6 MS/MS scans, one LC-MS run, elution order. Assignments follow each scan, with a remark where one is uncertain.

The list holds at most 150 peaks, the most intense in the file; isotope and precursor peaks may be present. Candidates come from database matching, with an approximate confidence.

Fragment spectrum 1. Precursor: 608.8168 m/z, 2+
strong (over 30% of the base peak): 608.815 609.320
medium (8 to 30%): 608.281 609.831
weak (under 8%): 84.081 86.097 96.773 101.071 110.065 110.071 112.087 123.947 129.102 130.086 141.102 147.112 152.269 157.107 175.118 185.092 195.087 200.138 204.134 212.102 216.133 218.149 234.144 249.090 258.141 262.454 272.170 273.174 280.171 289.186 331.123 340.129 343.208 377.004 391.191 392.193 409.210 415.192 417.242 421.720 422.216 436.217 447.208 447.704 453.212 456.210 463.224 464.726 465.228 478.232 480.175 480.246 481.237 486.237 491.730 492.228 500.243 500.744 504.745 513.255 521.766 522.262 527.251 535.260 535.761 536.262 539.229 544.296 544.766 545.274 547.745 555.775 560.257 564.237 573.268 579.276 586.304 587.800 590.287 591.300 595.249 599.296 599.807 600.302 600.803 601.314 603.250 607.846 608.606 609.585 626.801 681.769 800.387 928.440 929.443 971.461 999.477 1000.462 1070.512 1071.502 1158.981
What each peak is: 147.11 y1, 218.15 y2, 289.19 y3, 417.24 y4, 415.19 b3, 800.39 b6, 928.44 b7, 464.73 b7^2, 999.48 b8, 500.24 b8^2, 1070.51 b9, 535.76 b9^2, 129.10 y1-H2O, 130.09 y1-NH3, 200.14 y2-H2O, 521.77 y9-H2O^2, 456.21 b7-NH3^2, 491.73 b8-NH3^2, 527.25 b9-NH3^2, 599.81 parent-H2O^2, 600.30 parent-NH3^2, 608.82 parent^2, 84.08 Imm-K-NH3, 101.07 Imm-Q, 112.09 Imm-R-NH3, 465.23 b7^2 isotope, 492.23 b8-NH3^2 isotope, 500.74 b8^2 isotope, 536.26 b9^2 isotope, 600.80 parent-NH3^2 isotope, 609.32 parent^2 isotope, 929.44 b7 isotope
Peptide: REEEAK(cam)QAAK [50%]; alternatively REEE(cam)AKQAAK [10%]
The fragments leave the site open.

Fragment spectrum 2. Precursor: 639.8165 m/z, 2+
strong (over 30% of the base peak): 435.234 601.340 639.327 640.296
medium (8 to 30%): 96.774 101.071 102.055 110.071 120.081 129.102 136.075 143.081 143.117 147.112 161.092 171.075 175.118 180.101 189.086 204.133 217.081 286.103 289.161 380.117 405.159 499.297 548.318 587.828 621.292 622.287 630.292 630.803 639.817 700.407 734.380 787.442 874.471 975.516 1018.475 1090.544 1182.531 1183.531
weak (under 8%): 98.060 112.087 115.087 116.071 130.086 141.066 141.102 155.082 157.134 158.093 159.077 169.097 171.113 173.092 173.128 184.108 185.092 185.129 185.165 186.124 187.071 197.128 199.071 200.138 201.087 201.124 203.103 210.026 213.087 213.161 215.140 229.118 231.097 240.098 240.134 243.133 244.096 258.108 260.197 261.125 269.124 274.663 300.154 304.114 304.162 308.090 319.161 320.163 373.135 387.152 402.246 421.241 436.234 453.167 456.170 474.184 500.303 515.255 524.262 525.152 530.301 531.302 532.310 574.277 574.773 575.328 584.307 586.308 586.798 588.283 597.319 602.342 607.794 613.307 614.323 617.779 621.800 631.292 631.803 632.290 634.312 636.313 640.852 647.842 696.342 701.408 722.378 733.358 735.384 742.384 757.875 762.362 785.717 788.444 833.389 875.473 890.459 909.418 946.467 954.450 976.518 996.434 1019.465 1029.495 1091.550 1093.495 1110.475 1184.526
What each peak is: 175.12 y1, 289.16 y2, 402.25 y3, 530.30 y4, 601.34 y5, 700.41 y6, 787.44 y7, 874.47 y8, 975.52 y9, 1090.54 y10, 189.09 b2, 304.11 b3, 405.16 b4, 158.09 y1-NH3, 584.31 y5-NH3, 171.08 b2-H2O, 286.10 b3-H2O, 387.15 b4-H2O, 474.18 b5-H2O, 161.09 a2, 639.82 parent^2, 101.07 Imm-Q, 112.09 Imm-R-NH3, 531.30 y4 isotope, 602.34 y5 isotope, 701.41 y6 isotope, 788.44 y7 isotope, 875.47 y8 isotope, 976.52 y9 isotope, 1091.55 y10 isotope
Peptide: STDTSSVAQLNR [99%]
Modifications: none; Precursor mass error: -2.1 ppm; Termini: one end was not made by the enzyme

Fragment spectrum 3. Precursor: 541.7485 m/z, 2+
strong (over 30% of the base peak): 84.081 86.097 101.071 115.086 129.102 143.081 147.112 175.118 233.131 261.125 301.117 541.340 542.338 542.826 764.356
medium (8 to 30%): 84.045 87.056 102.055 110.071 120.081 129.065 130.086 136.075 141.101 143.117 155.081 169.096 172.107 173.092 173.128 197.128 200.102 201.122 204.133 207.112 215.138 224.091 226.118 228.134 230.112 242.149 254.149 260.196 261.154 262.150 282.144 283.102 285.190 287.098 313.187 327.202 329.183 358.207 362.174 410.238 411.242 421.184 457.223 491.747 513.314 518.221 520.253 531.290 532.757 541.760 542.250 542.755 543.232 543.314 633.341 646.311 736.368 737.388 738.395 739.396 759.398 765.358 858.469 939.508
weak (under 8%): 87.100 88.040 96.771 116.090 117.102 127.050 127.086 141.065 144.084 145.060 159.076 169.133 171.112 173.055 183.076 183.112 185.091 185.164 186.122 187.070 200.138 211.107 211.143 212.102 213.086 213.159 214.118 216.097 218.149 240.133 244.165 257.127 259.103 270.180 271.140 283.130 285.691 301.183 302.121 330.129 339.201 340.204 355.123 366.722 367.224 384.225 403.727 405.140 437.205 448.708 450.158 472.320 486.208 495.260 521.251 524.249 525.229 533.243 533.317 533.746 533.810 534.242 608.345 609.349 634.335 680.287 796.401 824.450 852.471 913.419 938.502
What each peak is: 147.11 y1, 261.15 y2, 421.18 y3, 520.25 y4, 633.34 y5, 796.40 y6, 173.06 b2, 287.10 b3, 450.16 b4, 129.10 y1-H2O, 130.09 y1-NH3, 88.04 a1, 145.06 a2, 259.10 a3, 84.08 Imm-K-NH3, 86.10 Imm-L/I, 87.06 Imm-N, 136.08 Imm-Y, 87.10 Imm-L/I isotope, 521.25 y4 isotope
Peptide: N(deam)GNYIVC(cam)NK [95%]
Modifications: deamidation on N1 and carbamidomethylation on C7; Precursor mass error: -3.5 ppm

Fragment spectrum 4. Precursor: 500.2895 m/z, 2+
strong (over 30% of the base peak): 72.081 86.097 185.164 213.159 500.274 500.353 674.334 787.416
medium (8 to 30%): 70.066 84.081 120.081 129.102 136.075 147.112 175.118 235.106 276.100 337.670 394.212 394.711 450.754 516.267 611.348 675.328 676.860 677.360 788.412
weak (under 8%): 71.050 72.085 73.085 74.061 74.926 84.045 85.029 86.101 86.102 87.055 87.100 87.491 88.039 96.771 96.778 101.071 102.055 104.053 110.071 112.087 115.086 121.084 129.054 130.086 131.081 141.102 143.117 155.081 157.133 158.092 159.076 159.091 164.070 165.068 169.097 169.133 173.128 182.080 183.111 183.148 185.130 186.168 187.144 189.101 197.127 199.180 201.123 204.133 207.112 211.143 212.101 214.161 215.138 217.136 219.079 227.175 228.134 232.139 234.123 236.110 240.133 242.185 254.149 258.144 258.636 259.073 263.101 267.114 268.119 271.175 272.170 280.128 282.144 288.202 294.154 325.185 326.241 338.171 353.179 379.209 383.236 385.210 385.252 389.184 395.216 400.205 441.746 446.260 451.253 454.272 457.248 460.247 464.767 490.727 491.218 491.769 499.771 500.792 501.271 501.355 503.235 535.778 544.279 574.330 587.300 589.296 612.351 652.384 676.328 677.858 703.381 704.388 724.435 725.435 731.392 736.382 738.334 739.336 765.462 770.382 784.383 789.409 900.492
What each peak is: 175.12 y1, 232.14 y2, 379.21 y3, 516.27 y4, 258.64 y4^2, 587.30 y5, 294.15 y5^2, 674.33 y6, 337.67 y6^2, 787.42 y7, 394.21 y7^2, 900.49 y8, 450.75 y8^2, 213.16 b2, 326.24 b3, 158.09 y1-NH3, 385.21 y7-H2O^2, 441.75 y8-H2O^2, 185.16 a2, 491.77 parent-NH3^2, 131.08 SA-CO internal, 159.08 SA internal, 173.13 LS-CO internal, 183.11 LS-H2O internal, 199.18 IL-CO internal, 201.12 LS internal, 227.18 IL internal, 72.08 Imm-V, 86.10 Imm-L/I, 110.07 Imm-H, 112.09 Imm-R-NH3, 120.08 Imm-F, 73.09 Imm-V isotope, 121.08 Imm-F isotope, 186.17 a2 isotope, 214.16 b2 isotope, 338.17 y6^2 isotope, 394.71 y7^2 isotope, 395.22 y7^2 2nd isotope, 451.25 y8^2 isotope
Peptide: VILSAHFGR [99%]
Modifications: none; Precursor mass error: -1.7 ppm

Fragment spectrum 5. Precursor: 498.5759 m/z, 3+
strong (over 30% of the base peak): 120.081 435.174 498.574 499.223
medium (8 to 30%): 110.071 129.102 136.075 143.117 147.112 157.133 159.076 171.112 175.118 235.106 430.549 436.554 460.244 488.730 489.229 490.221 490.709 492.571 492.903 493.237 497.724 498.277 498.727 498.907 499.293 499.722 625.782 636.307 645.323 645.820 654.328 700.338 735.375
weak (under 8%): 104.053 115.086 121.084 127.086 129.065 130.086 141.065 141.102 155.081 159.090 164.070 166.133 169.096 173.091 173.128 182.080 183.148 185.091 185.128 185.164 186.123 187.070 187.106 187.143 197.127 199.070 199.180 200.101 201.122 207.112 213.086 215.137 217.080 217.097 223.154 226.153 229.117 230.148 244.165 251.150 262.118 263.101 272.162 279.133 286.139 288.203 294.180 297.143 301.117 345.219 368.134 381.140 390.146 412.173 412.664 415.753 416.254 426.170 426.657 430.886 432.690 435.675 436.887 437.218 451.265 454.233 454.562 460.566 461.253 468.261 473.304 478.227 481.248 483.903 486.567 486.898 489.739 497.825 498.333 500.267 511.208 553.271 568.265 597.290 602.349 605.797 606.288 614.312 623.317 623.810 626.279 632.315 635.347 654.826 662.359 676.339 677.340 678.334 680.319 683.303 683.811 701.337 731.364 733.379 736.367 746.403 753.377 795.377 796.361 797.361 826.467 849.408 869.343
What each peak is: 147.11 y1, 244.17 y2, 473.30 y4, 602.35 y5, 605.80 y10^2, 654.33 y11^2, 436.55 y11^3, 187.07 b2, 625.78 b11^2, 129.10 y1-H2O, 130.09 y1-NH3, 226.15 y2-H2O, 597.29 y10-NH3^2, 645.32 y11-H2O^2, 381.14 b4-NH3, 159.08 a2, 492.57 parent-H2O^3, 498.57 parent^3, 436.89 y11^3 isotope, 437.22 y11^3 2nd isotope, 492.90 parent-H2O^3 isotope, 493.24 parent-H2O^3 2nd isotope, 498.91 parent^3 isotope, 626.28 b11^2 isotope, 645.82 y11-H2O^2 isotope, 654.83 y11^2 isotope
Peptide: DAPNLTELETKPK and a calcium ion in place of two protons (+37.947 Da), position not fixed by the fragments [40%]

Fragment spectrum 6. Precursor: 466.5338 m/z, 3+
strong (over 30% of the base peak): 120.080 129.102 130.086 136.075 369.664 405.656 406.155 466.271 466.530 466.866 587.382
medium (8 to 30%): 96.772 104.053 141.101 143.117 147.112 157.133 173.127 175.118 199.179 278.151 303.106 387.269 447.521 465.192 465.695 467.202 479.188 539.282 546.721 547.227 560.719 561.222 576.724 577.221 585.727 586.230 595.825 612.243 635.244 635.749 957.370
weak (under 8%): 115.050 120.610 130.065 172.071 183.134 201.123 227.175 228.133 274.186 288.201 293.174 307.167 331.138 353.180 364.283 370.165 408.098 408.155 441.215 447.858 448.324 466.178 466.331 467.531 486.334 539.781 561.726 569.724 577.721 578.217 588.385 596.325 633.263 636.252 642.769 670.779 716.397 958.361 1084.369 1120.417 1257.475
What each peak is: 147.11 y1, 278.15 y2, 441.22 y3, 585.73 y9^2, 670.78 y11^2, 447.52 y11^3, 115.05 b2, 228.13 b3, 957.37 b9, 1120.42 b10, 129.10 y1-H2O, 130.09 y1-NH3, 576.72 y9-H2O^2, 633.26 y10-H2O^2, 466.53 parent^3, 104.05 Imm-M, 120.08 Imm-F, 136.08 Imm-Y, 447.86 y11^3 isotope, 466.87 parent^3 isotope, 467.20 parent^3 2nd isotope, 577.22 y9-H2O^2 isotope, 577.72 y9-H2O^2 2nd isotope, 586.23 y9^2 isotope
Peptide: GGLFNAPDFYMK + a calcium ion in place of two protons (+37.947 Da) (site open) [90%]

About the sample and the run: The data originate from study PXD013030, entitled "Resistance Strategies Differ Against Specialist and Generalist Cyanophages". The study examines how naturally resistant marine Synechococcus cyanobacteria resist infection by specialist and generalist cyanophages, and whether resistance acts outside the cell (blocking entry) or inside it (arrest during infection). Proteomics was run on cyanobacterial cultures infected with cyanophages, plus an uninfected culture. Recorded for this sample: organism: Synechococcus; treatment: cyanophage infection. Enzyme used for proteolysis: trypsin. Mass spectrometer Q Exactive, fragmentation HCD.